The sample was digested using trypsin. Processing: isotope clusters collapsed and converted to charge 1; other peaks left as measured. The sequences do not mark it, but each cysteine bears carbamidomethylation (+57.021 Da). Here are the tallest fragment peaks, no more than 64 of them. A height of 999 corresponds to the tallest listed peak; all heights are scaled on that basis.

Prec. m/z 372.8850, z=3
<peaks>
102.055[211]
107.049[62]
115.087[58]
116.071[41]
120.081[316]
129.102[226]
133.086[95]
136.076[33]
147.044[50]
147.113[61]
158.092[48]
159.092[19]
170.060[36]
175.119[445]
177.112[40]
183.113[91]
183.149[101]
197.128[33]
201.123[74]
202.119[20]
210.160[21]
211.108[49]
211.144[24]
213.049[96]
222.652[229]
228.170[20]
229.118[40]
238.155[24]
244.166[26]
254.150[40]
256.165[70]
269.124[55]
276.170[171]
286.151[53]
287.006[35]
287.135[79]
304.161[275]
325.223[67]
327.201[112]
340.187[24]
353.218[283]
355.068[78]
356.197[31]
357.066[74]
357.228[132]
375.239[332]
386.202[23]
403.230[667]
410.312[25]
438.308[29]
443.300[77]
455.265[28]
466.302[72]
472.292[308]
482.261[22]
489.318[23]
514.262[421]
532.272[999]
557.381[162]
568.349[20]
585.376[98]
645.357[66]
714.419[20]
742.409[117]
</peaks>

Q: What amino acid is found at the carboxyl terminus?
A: That is arginine (R).

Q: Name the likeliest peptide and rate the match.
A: FKVPIEVER
Est. probability: 99%

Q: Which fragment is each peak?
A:
m/z 102.055: E immonium
m/z 120.081: F immonium
m/z 158.092: y1-NH3
m/z 175.119: y1
m/z 183.149: int(PI-CO)
m/z 197.128: int(VP)
m/z 201.123: int(EV-CO)
m/z 202.119: y3++
m/z 211.108: int(EV-H2O)
m/z 211.144: int(PI)
m/z 228.170: int(KV)
m/z 229.118: int(EV)
m/z 276.170: b2
m/z 286.151: y2-H2O
m/z 287.135: y2-NH3
m/z 304.161: y2
m/z 325.223: int(KVP)
m/z 340.187: int(PIE)
m/z 357.228: b3-H2O
m/z 375.239: b3
m/z 386.202: y3-NH3
m/z 403.230: y3
m/z 438.308: int(KVPI)
m/z 455.265: b4-NH3
m/z 472.292: b4
m/z 514.262: y4-H2O
m/z 532.272: y4
m/z 557.381: a5
m/z 568.349: b5-NH3
m/z 585.376: b5
m/z 645.357: y5
m/z 714.419: b6
m/z 742.409: y6

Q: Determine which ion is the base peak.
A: The ion observed at m/z 532.272 is y4. It represents the last 4 residues (EVER), charge 1+.

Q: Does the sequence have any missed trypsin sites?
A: 1 (after K2).

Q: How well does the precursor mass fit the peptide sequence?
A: The error is -0.6 ppm, given a calculated m/z of 372.8852.

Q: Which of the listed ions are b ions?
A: b2, b3, b4, b5 and b6.